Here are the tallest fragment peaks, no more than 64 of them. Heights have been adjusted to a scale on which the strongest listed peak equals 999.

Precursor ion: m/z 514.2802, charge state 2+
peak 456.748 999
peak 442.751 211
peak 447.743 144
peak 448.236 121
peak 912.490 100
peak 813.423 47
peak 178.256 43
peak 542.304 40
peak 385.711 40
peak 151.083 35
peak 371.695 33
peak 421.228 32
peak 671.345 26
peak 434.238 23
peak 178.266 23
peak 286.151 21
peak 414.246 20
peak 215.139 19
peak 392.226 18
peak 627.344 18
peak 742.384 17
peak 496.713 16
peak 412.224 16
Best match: REKQEAAVP
How sure: 0.99
Modifications: none | Molecular formula: C43H74N14O15 | Calculated monoisotopic mass: 1026.5458 Da | Mass error: +0.0 ppm | Intensity explained: 77% | Bond coverage: 7 of 8 | Taxon: Homo sapiens | Observed mass: 1026.546 Da
Marked peaks: b8++ at 456.748 | b8-H2O++ at 447.743 | b8-NH3++ at 448.236 | b8 at 912.490 | b7 at 813.423 | b4 at 542.304 | b6++ at 371.695 | b5 at 671.345 | b2 at 286.151 | b3 at 414.246 | y2 at 215.139 | b6 at 742.384

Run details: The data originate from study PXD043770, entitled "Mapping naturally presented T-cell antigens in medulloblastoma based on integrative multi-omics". This sample is of Homo sapiens origin. Conditions of this sample: material: brain tumor tissue; clinical group: medulloblastoma; extract: HLA class I immunoprecipitation (W6/32). No protease digestion was performed before the peptides were measured. The mass spectrometer used was Orbitrap Fusion Lumos, with CID as the fragmentation method.